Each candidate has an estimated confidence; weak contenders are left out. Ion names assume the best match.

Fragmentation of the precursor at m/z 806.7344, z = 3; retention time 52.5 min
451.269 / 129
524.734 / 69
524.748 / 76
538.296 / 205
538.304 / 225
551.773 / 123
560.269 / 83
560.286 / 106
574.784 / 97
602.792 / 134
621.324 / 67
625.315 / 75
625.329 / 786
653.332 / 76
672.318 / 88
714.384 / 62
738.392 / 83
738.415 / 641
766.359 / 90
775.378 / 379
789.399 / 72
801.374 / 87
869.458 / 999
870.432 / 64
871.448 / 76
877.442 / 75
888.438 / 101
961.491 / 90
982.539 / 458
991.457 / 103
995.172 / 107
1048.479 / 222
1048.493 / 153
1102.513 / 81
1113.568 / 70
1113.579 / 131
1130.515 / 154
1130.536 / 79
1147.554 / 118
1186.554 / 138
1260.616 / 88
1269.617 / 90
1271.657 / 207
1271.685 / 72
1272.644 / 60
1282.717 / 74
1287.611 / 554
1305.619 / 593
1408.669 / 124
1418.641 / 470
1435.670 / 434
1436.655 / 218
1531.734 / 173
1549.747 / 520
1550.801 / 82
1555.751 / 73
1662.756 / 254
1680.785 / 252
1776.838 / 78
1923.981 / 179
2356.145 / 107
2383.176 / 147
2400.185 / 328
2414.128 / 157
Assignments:
m/z 451.269: y3
m/z 538.296: y4
m/z 625.329: y5
m/z 738.415: y6
m/z 869.458: y7
m/z 982.539: y8
m/z 1113.579: y9
m/z 1271.657: y11
m/z 714.384: y13++
m/z 991.457: b10
m/z 1048.479: b11
m/z 524.748: b11++
m/z 1147.554: b12
m/z 602.792: b13++
m/z 1305.619: b14
m/z 1436.655: b15
m/z 1549.747: b16
m/z 775.378: b16++
m/z 1680.785: b17
m/z 1130.515: b12-NH3
m/z 1186.554: b13-H2O
m/z 1287.611: b14-H2O
m/z 1418.641: b15-H2O
m/z 1531.734: b16-H2O
m/z 766.359: b16-H2O++
m/z 1662.756: b17-H2O
m/z 1776.838: b18-NH3
m/z 888.438: b18-H2O++
m/z 1408.669: a15
Sequence: NASPHIAEGNGVGTMLMLSSYIR [99%]
Mods: none
Elemental formula: C103H168N30O33S2
Calculated monoisotopic mass: 2417.1831 Da
Error: -0.7 ppm
Intensity explained: 68%
Cleavages seen: 11 of 22
Protein: Class A beta-lactamase-related serine hydrolase (D1632_04135, A0A3M7LGF2)
Location: 282-304
Observed mass: 2417.181 Da
Residues the ladder does not order: N1-N10, Y21-R23

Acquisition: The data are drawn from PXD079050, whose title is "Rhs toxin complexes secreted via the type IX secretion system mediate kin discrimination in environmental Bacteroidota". The origin of the sample is Chryseobacterium nematophagum. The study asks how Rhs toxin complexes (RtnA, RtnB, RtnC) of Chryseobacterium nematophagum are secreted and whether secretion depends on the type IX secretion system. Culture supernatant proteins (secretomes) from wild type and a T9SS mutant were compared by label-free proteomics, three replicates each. Conditions of this sample: material: culture supernatant (secreted proteins); genotype: wild type; time: overnight culture; extract: TCA precipitation. Proteins were cut into peptides with trypsin. Data acquired on timsTOF HT.